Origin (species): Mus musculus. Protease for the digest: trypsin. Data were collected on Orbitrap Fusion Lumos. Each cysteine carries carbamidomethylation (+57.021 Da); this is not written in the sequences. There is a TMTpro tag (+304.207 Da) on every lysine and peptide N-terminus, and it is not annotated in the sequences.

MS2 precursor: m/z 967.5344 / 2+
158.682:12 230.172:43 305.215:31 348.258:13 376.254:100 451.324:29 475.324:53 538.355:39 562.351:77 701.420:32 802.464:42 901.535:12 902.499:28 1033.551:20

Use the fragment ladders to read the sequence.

The neutral mass of the precursor (m/z 967.5344, 2+) is 1933.054 Da.

The y series is read from the C-terminus and starts from water plus a proton (19.018):
y1 451.324: +432.306 = K(+304.21)
y2 538.355: +87.031 = S
y3 701.420: +163.065 = Y
y4 802.464: +101.044 = T
y5 901.535: +99.071 = V
Last y -> MH+ (whole peptide): 1032.53 = a gap that this step does not resolve

b series, N-terminal end first, starting from the mass of a proton (1.007):
b1 376.254: +375.247 = A with the terminal +304.21
b2 475.324: +99.070 = V
b3 562.351: +87.027 = S
b(n) 902.499: +340.148 = a gap that this step does not resolve
b(n) 1033.551: +131.052 = M

Reading, N- to C-terminus: AVS[340.148]MVTYSK (unresolved stretches are given as masses).

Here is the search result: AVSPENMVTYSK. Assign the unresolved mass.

- PEN: calculated 340.138, observed 340.148
Peptide mass: 1933.048 Da (calculated).

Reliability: confident, 99%
Explained peaks:
b1 376.254
b3 562.351
b2 475.324
y4 802.464
y2 538.355
y3 701.420
intact tag 305.215
y1 451.324
b6 902.499
b7 1033.551
a1 348.258
y5 901.535